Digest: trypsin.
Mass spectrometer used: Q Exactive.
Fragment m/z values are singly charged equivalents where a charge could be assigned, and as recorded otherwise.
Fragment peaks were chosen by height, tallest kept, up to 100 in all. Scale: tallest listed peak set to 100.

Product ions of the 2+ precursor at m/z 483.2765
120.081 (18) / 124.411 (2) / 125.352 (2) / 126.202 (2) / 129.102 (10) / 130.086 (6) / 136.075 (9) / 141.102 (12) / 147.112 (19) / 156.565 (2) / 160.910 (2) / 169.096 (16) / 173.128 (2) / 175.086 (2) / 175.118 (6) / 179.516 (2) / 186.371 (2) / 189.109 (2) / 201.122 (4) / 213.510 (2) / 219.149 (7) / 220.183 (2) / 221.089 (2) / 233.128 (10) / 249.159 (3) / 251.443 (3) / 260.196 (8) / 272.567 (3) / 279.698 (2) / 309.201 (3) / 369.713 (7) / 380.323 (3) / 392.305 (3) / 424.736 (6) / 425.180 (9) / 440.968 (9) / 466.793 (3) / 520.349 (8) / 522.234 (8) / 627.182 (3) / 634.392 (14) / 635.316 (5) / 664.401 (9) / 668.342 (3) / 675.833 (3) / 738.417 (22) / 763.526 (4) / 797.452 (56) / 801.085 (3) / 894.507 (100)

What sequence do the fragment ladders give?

Given a precursor m/z of 483.2765 and a charge of 2+, the neutral mass equals 964.538 Da.

The y ladder begins at 19.018 (water plus a proton) and is read from the C-terminus:
y1 147.112: +128.094 = K
y2 260.196: +113.084 = L/I
y4 520.349: +260.153 = possibly F + L/I (order not shown)
y5 634.392: +114.043 = N
y6 797.452: +163.060 = Y
y7 894.507: +97.055 = P
MH+ - last y ion: 71.04 = A

Sequence with mass gaps: APYN(260.153 Da)LK. Leu and Ile weigh the same, so both are written L.

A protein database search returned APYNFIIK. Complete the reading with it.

FI weighs 260.152, for the gap of 260.153.
Peptide mass: 964.538 Da (calculated).

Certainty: near certain
Identified fragments: 894.507 y7, 797.452 y6, 147.112 y1, 120.081 imm F, 169.096 b2, 634.392 y5, 141.102 a2, 129.102 y1-H2O, 136.075 imm Y, 425.180 YNF internal, 520.349 y4, 260.196 y2, 522.234 PYNF internal, 130.086 y1-NH3, 635.316 PYNFI internal